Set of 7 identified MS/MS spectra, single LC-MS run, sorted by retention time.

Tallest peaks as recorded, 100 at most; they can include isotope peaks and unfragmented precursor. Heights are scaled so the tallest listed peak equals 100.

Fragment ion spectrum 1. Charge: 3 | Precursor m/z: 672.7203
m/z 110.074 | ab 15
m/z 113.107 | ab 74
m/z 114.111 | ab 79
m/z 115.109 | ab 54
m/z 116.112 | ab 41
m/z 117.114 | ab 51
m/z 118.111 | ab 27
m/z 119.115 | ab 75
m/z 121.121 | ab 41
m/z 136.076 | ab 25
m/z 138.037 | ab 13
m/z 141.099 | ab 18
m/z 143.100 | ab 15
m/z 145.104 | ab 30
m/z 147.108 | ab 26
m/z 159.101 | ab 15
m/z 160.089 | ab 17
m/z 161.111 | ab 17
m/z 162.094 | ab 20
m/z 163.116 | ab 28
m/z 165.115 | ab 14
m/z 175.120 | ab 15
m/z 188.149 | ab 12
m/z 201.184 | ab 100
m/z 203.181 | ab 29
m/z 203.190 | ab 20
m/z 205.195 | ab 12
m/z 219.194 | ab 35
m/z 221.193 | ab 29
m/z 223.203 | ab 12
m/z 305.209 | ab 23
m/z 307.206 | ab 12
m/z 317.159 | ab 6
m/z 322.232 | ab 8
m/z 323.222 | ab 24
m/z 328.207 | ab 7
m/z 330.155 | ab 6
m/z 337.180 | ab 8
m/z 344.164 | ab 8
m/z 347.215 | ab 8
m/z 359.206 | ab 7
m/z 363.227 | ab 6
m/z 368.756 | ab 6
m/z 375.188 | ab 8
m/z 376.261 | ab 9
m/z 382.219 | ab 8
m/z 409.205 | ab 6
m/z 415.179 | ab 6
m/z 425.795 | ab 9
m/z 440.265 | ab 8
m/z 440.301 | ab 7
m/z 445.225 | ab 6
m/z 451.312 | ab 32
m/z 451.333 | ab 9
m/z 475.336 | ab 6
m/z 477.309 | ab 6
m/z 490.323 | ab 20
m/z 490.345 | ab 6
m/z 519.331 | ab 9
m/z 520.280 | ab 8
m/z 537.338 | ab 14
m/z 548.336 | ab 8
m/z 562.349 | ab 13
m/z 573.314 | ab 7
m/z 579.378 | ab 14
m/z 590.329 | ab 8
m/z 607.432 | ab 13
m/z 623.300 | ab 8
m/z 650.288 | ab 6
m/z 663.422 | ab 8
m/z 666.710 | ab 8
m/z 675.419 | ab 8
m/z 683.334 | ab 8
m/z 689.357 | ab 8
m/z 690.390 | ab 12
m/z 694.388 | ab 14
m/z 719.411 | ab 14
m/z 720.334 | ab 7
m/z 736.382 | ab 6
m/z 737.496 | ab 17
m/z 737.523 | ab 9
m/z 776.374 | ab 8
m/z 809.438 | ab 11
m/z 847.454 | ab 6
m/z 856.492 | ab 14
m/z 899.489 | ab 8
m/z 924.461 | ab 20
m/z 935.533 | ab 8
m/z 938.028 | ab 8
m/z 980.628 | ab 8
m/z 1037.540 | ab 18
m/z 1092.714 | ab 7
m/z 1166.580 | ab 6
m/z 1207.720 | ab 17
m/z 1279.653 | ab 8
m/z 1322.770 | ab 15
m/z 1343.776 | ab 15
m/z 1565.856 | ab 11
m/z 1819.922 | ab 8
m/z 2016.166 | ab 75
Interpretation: [+304.2054]-K[+304.2054]LEIDDDQK[+304.2054]
Est. probability: 99%
Precursor error: -13.7 ppm
Intensity explained: 42%
Cleavages seen: 8 of 8
Precursor neutral mass: 2015.139 Da
Marked peaks: 113.107: reporter ion, 114.111: reporter ion, 115.109: reporter ion, 116.112: reporter ion, 117.114: reporter ion, 118.111: reporter ion, 119.115: reporter ion, 121.121: reporter ion, 425.795: b2++, 451.312: y1, 490.323: b3++, 562.349: y2-NH3, 579.378: y2, 719.411: b7++, 737.523: b1, 809.438: y4, 924.461: y5, 1037.540: y6, 1092.714: b4, 1166.580: y7, 1279.653: y8, 1322.770: b6, 1565.856: b8, 2016.166: parent

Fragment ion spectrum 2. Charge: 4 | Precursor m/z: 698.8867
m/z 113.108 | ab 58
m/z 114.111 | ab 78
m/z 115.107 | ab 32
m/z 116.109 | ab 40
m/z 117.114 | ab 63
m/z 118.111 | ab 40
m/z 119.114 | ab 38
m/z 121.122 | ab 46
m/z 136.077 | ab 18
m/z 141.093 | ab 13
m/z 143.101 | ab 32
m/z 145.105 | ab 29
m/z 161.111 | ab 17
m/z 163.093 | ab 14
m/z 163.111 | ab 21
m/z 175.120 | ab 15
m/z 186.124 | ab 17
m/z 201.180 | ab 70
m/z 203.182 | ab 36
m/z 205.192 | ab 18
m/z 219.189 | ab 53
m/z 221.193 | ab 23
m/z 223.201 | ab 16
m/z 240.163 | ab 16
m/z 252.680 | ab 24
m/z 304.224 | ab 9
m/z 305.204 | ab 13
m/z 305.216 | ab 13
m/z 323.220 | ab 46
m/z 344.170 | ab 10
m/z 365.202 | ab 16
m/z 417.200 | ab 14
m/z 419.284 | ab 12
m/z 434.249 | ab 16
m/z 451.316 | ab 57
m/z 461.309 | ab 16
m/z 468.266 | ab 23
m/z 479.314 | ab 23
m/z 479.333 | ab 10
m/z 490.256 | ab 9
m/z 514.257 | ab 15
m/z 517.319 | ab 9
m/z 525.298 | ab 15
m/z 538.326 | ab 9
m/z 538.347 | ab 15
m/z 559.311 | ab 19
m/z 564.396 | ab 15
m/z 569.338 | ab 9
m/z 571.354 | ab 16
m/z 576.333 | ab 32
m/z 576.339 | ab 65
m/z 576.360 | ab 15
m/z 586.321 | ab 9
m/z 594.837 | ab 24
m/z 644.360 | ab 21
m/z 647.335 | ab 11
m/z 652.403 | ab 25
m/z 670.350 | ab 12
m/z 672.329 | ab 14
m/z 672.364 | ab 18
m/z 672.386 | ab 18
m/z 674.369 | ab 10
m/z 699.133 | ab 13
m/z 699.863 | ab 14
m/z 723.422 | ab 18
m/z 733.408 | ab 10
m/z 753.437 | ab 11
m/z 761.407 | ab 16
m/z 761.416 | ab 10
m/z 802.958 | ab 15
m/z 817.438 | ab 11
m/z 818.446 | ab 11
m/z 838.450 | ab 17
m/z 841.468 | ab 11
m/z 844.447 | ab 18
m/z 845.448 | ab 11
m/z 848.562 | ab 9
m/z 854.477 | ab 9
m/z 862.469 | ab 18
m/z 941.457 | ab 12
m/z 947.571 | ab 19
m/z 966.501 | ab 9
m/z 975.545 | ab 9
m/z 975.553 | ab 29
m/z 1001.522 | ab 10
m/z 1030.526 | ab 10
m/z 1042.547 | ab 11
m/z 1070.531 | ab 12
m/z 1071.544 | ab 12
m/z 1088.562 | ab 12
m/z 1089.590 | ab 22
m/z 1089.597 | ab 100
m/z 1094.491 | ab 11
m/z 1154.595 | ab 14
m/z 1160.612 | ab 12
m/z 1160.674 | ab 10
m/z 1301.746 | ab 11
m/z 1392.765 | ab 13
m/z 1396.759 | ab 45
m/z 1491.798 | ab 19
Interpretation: [+304.2054]-FC[+57.0215]VGYRITFRYEMINSK[+304.2054]
Est. probability: 90%
Precursor error: +14.8 ppm
Intensity explained: 26%
Cleavages seen: 4 of 16
Precursor neutral mass: 2791.518 Da
Marked peaks: 113.108: reporter ion, 114.111: reporter ion, 115.107: reporter ion, 116.109: reporter ion, 117.114: reporter ion, 118.111: reporter ion, 119.114: reporter ion, 121.122: reporter ion, 136.077: immonium Y, 451.316: y1, 538.347: y2, 652.403: y3, 844.447: y11-H2O++, 1070.531: b6-NH3, 1491.798: y9

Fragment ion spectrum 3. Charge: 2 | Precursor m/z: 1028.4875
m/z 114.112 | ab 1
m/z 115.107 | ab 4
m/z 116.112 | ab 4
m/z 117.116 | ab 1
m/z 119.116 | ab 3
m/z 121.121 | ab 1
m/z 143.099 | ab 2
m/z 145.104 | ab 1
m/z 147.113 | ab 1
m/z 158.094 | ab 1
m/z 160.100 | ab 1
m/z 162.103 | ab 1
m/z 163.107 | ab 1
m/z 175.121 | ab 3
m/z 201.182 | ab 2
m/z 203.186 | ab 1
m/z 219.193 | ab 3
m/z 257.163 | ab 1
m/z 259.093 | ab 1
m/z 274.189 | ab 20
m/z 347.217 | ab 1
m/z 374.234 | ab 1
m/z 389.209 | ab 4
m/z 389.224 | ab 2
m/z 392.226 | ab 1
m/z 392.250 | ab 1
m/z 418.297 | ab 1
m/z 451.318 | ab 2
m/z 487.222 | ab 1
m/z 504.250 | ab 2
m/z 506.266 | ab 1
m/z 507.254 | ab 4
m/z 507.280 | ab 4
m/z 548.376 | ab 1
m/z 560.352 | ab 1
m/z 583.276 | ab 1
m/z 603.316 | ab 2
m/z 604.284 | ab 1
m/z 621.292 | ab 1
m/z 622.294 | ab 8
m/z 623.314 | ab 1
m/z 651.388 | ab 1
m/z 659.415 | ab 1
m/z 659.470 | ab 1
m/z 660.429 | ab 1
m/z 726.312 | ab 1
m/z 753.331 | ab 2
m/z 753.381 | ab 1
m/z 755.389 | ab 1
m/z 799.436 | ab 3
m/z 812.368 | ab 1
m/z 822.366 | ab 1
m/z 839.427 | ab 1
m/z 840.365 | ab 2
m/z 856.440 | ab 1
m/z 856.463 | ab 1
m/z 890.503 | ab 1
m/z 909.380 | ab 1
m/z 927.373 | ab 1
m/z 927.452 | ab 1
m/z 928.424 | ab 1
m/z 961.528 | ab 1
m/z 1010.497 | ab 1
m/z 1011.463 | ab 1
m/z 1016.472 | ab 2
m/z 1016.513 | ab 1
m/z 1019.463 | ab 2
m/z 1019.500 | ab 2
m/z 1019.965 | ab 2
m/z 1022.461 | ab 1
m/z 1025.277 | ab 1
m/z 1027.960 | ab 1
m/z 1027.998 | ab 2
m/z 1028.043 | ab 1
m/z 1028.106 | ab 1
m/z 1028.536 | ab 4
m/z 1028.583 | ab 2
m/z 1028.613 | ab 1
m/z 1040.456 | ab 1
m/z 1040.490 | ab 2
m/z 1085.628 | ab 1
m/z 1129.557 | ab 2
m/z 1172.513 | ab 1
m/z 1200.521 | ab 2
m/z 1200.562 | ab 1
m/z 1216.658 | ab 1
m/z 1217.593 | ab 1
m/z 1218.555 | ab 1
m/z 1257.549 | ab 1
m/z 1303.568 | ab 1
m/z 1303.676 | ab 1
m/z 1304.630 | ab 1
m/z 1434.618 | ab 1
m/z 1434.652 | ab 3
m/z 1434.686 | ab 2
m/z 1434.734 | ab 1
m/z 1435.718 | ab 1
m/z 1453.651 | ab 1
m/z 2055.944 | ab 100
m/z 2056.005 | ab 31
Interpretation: [+304.2054]-SDDMSSLC[+57.0215]GPVVDDVR
Est. probability: 99%
Precursor error: +2.4 ppm
Intensity explained: 30%
Cleavages seen: 14 of 15
Precursor neutral mass: 2054.960 Da
Marked peaks: 114.112: reporter ion, 115.107: reporter ion, 116.112: reporter ion, 117.116: reporter ion, 119.116: reporter ion, 121.121: reporter ion, 158.094: y1-NH3, 175.121: y1, 257.163: y2-NH3, 274.189: y2, 389.209: y3, 392.250: b1, 487.222: y4-NH3, 504.250: y4, 507.280: b2, 603.316: y5, 604.284: b3-H2O, 622.294: b3, 753.331: b4, 799.436: y7, 822.366: b5-H2O, 839.427: y8-NH3, 840.365: b5, 856.440: y8, 909.380: b6-H2O, 1016.472: y9, 1019.463: parent-H2O++, 1019.965: parent-H2O++ 13C, 1022.461: b7-H2O, 1040.490: b7, 1129.557: y10, 1200.521: b8, 1257.549: b9, 1434.686: y13, 1453.651: b11

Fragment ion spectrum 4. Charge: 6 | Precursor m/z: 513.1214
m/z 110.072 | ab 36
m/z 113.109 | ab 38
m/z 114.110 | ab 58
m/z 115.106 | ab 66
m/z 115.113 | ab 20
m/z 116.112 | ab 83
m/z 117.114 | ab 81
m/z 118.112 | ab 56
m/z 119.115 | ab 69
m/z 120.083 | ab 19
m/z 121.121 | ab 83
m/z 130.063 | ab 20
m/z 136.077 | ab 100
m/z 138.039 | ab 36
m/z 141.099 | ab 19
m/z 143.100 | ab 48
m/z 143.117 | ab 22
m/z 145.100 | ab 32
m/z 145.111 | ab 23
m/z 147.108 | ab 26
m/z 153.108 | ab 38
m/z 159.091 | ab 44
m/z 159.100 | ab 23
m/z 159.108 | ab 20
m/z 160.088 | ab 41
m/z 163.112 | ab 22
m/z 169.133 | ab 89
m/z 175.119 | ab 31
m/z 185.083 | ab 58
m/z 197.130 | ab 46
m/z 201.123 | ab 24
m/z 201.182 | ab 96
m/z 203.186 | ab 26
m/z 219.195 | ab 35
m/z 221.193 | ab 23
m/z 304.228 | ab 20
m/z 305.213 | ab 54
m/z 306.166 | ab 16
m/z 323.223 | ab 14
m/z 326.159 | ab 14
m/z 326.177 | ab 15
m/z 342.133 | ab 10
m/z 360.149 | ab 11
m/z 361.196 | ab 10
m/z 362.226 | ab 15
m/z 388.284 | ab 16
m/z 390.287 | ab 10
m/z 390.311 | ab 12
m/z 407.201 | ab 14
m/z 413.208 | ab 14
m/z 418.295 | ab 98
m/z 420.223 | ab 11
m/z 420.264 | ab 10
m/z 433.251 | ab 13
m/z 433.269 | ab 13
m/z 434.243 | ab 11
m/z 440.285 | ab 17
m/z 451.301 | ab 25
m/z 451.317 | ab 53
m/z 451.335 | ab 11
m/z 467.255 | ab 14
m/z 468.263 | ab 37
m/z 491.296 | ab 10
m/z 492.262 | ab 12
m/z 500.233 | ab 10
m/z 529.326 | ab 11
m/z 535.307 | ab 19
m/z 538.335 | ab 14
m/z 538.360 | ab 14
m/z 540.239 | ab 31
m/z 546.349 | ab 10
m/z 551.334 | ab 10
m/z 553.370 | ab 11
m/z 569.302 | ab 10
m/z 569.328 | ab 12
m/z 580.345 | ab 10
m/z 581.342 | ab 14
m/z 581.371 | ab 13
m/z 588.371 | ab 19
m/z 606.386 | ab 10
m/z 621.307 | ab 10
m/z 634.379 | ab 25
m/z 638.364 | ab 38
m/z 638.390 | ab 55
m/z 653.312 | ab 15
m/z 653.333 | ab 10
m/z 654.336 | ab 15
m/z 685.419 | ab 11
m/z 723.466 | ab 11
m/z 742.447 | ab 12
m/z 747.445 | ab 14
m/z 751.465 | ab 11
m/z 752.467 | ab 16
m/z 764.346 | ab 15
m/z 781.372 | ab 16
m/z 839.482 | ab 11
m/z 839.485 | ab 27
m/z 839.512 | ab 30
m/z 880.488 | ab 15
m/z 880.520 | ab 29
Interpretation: [+304.2054]-LYGIEPVESPVLSGGK[+304.2054]PGPHK[+304.2054]
Est. probability: 99%
Precursor error: -29.0 ppm
Intensity explained: 41%
Cleavages seen: 11 of 20
Precursor neutral mass: 3072.685 Da
Marked peaks: 110.072: immonium H, 113.109: reporter ion, 114.110: reporter ion, 115.106: reporter ion, 115.113: reporter ion, 116.112: reporter ion, 117.114: reporter ion, 118.112: reporter ion, 119.115: reporter ion, 121.121: reporter ion, 136.077: immonium Y, 305.213: cleaved tag, 418.295: b1, 451.317: y1, 529.326: y10+++, 553.370: a2, 581.371: b2, 588.371: y2, 634.379: SGGK[+304.2054] internal, 638.390: b3, 685.419: y3, 723.466: a4, 742.447: y4, 751.465: b4, 839.512: y5, 880.520: b5

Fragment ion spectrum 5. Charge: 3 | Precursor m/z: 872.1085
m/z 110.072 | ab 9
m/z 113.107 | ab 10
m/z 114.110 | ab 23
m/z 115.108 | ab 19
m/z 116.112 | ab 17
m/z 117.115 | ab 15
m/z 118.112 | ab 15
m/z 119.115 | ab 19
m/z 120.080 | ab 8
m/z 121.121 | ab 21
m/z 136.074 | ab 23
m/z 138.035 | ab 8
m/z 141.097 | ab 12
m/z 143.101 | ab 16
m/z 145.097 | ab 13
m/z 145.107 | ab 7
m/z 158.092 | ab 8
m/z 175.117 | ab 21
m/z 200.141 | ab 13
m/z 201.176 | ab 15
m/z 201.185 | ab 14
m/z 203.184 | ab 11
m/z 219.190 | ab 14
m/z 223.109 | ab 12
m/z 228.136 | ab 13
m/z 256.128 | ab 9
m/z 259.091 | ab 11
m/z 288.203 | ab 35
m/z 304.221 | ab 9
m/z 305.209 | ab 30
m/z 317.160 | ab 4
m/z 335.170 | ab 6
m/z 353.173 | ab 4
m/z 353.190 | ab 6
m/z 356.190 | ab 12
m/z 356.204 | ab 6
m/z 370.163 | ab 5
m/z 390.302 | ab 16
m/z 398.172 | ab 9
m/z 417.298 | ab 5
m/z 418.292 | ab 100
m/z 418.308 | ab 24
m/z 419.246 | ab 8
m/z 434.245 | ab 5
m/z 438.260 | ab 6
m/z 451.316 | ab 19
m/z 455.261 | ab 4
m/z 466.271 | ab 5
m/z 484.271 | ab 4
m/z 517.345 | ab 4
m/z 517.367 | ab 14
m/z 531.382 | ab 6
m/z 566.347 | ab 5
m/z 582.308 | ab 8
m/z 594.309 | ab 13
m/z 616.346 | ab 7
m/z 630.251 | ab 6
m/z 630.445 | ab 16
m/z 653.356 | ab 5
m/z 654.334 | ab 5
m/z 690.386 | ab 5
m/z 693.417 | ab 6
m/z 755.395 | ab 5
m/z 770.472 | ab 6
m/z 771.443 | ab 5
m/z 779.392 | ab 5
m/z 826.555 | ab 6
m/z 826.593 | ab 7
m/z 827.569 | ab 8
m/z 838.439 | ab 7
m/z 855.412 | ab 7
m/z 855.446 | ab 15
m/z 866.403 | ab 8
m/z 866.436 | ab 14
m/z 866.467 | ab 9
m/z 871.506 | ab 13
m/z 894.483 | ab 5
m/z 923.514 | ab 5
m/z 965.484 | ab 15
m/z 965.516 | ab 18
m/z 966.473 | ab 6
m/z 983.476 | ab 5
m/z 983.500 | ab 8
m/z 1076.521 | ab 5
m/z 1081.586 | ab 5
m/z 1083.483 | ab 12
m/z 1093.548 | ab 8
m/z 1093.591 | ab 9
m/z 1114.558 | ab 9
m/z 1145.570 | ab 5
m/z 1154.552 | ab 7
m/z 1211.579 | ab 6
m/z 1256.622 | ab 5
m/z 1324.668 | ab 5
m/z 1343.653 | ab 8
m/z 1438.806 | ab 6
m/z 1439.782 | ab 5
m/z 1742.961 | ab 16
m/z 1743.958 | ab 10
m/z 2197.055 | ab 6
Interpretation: [+304.2054]-IPPSALQSGETDMQTTAYLMR
Est. probability: 99%
Precursor error: -1.9 ppm
Intensity explained: 39%
Cleavages seen: 10 of 20
Precursor neutral mass: 2613.304 Da
Marked peaks: 113.107: reporter ion, 114.110: reporter ion, 115.108: reporter ion, 116.112: reporter ion, 117.115: reporter ion, 118.112: reporter ion, 119.115: reporter ion, 121.121: reporter ion, 136.074: immonium Y, 158.092: y1-NH3, 175.117: y1, 256.128: PSA internal, 390.302: a1, 418.292: b1, 419.246: y3, 582.308: y4, 653.356: y5, 770.472: b5, 855.446: y7, 866.403: y15++, 866.436: parent-NH3+++, 965.484: y8-H2O, 966.473: y8-NH3, 983.500: y8, 1114.558: y9, 1211.579: y10-H2O, 2197.055: y20

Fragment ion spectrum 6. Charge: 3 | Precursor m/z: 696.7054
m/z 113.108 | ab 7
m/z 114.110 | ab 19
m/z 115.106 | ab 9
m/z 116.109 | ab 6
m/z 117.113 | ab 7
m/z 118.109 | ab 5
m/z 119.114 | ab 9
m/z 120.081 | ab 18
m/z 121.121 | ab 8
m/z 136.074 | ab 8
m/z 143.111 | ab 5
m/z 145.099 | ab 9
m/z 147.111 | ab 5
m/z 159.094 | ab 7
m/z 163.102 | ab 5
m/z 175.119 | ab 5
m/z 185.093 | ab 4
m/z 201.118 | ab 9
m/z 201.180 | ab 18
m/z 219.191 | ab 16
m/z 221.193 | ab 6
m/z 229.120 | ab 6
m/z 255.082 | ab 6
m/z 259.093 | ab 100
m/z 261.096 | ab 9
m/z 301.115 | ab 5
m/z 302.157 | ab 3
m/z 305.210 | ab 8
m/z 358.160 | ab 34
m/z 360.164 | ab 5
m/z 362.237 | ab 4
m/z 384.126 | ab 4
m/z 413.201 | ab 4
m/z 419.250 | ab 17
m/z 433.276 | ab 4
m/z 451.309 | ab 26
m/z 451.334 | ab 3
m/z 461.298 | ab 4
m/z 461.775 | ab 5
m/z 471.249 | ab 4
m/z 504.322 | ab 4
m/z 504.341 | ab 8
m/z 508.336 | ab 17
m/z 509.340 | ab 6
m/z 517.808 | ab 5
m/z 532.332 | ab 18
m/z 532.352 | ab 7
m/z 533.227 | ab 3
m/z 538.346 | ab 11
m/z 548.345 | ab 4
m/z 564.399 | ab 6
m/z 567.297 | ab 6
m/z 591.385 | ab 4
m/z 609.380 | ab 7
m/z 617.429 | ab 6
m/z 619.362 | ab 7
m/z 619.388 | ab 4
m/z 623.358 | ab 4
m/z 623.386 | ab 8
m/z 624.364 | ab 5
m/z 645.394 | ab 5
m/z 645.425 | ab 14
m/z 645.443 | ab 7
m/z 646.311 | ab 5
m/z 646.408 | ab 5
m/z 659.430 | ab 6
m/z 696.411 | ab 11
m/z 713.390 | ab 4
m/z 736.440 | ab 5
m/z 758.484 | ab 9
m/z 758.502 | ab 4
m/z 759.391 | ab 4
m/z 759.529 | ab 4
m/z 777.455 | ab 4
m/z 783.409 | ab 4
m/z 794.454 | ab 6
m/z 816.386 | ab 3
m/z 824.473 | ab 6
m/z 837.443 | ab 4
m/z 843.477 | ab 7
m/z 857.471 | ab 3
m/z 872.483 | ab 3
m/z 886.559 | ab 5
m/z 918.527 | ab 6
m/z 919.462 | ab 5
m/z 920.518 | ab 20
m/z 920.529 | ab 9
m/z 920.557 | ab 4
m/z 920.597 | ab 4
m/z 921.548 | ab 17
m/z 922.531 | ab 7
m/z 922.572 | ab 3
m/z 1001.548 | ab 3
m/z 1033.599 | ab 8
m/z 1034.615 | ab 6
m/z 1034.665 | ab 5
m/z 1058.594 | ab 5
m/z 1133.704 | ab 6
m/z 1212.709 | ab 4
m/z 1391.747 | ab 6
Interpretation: [+304.2054]-GVSAWNFDLDDLK[+304.2054]
Est. probability: 90%
Precursor error: -9.8 ppm
Intensity explained: 17%
Cleavages seen: 7 of 12
Precursor neutral mass: 2087.094 Da
Marked peaks: 113.108: reporter ion, 114.110: reporter ion, 115.106: reporter ion, 116.109: reporter ion, 117.113: reporter ion, 118.109: reporter ion, 119.114: reporter ion, 121.121: reporter ion, 159.094: immonium W, 305.210: cleaved tag, 362.237: b1, 451.309: y1, 461.298: b2, 548.345: b3, 564.399: y2, 619.362: b4, 794.454: y4

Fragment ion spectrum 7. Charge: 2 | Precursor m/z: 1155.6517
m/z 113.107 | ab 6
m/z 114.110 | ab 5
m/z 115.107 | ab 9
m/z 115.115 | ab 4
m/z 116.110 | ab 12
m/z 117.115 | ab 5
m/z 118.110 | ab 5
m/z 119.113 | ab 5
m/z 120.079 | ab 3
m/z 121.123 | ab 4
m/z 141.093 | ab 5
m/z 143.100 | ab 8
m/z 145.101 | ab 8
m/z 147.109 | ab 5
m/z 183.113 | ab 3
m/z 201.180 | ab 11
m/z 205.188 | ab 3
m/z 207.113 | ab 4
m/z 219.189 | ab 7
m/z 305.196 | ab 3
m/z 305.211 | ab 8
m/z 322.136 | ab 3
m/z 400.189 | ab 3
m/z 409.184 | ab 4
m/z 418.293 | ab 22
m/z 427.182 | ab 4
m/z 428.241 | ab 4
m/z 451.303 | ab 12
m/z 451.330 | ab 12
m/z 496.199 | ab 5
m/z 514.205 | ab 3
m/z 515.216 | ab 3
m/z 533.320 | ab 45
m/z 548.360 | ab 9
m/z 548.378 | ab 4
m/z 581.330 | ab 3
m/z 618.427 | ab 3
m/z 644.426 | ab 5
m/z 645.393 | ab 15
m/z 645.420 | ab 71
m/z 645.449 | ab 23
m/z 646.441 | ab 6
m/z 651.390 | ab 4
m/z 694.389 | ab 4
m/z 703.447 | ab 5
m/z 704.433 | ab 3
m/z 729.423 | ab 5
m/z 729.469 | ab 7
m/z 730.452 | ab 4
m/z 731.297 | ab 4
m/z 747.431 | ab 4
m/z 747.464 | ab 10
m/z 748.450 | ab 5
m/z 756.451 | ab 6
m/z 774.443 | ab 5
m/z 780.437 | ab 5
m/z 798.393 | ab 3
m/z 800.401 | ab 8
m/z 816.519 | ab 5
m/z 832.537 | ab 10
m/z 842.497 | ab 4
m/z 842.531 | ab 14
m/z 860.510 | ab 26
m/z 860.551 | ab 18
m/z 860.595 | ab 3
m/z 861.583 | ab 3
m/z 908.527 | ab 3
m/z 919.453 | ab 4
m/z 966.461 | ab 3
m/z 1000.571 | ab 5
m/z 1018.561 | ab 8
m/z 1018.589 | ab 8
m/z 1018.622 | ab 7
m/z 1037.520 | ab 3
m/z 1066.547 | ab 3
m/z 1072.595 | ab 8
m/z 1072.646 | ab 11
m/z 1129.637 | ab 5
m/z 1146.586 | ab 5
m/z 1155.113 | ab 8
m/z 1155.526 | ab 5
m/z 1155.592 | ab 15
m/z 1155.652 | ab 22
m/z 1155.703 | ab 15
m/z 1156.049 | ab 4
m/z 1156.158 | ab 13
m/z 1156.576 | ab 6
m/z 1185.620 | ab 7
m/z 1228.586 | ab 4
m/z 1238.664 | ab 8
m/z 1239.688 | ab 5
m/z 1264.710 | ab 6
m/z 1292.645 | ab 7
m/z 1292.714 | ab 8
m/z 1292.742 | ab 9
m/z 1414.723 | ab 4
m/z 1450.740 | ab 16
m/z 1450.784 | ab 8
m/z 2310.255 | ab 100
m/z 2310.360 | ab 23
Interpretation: [+304.2054]-IDITLPDGYPFEPPK[+304.2054]
Est. probability: 99%
Precursor error: +5.2 ppm
Intensity explained: 36%
Cleavages seen: 9 of 14
Precursor neutral mass: 2309.289 Da
Marked peaks: 113.107: reporter ion, 114.110: reporter ion, 115.107: reporter ion, 115.115: reporter ion, 116.110: reporter ion, 117.115: reporter ion, 118.110: reporter ion, 119.113: reporter ion, 121.123: reporter ion, 305.211: cleaved tag, 418.293: b1, 533.320: b2, 548.378: y2, 645.420: y3, 747.464: b4, 756.451: y4-H2O, 832.537: a5, 842.531: b5-H2O, 860.551: b5, 1000.571: y6-H2O, 1018.589: y6, 1072.595: b7, 1129.637: b8, 1238.664: y8, 1264.710: a9, 1292.714: b9, 1450.740: y10

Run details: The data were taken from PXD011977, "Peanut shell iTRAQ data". The sample material stems from Arachis hypogaea. Experimental condition: run type: fraction series; material: shell; extract: high-pH reversed-phase peptide fraction; itraq channels: mixed treatment conditions. Protein digestion was performed with trypsin. The mass spectrometer used for acquisition was TripleTOF 5600.